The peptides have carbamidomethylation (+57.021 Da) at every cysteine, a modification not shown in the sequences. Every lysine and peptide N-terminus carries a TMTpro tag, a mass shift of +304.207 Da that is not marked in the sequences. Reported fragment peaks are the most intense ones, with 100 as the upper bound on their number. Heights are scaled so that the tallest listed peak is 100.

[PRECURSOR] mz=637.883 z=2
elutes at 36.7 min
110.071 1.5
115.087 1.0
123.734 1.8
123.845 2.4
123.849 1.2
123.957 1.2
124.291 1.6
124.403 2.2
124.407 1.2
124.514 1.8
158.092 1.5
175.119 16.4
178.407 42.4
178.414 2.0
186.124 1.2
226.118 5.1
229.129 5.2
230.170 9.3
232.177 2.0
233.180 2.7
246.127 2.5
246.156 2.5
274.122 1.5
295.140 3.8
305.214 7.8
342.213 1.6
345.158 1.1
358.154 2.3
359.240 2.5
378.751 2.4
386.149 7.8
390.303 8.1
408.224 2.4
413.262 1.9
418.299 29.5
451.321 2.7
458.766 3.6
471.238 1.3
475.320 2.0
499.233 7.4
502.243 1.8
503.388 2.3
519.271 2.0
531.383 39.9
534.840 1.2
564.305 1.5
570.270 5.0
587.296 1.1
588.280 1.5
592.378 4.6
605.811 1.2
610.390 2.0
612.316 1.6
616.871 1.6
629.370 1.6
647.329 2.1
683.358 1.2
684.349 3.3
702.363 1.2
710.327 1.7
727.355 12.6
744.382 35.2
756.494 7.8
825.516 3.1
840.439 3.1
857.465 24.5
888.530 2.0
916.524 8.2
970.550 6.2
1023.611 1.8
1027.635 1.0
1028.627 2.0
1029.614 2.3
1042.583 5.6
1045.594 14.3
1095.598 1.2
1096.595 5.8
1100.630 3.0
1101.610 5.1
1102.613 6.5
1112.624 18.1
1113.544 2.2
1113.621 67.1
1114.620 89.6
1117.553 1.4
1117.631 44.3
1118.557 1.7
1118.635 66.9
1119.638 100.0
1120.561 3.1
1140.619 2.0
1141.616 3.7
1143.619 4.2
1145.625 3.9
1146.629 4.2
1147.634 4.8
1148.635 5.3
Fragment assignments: 158.09 [y1-NH3], 175.12 [y1], 229.13 [y2-NH3], 246.16 [y2], 305.21 [whole tag], 342.21 [y3-NH3], 345.16 [internal CIA], 359.24 [y3], 386.15 [internal PQC], 390.30 [a1], 418.30 [b1], 499.23 [internal IPQC], 502.24 [y4-NH3], 503.39 [a2], 519.27 [y4], 531.38 [b2], 570.27 [internal PQCIA], 629.37 [precursor-NH3^2+], 647.33 [y5], 727.36 [y6-NH3], 744.38 [y6], 756.49 [b4], 840.44 [y7-NH3], 857.47 [y7], 888.53 [a5], 916.52 [b5], 1029.61 [b6]
Possible sequences:
#1 IIPQCIAR	confident, 99%
PTMs: only the fixed ones
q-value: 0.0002
Source protein: Ribosome production factor 1 (RPF1, Q9H9Y2)
Position in protein: 183-190
Precursor neutral mass: 1273.751 Da
Stretches of unproven order: none

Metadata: Sample organism: Homo sapiens. Conditions of this sample: strain: HCT116; material: cell lysate; extract: soluble fraction after 48-58 °C heat gradient; multiplexed treatments: water control, O-acetyl-ADP-ribose, ADP-ribose, nicotinamide, NAD, AMP (1 mM each). Digestion was done with trypsin. Precursors were fragmented using HCD; instrument: Orbitrap Fusion Lumos.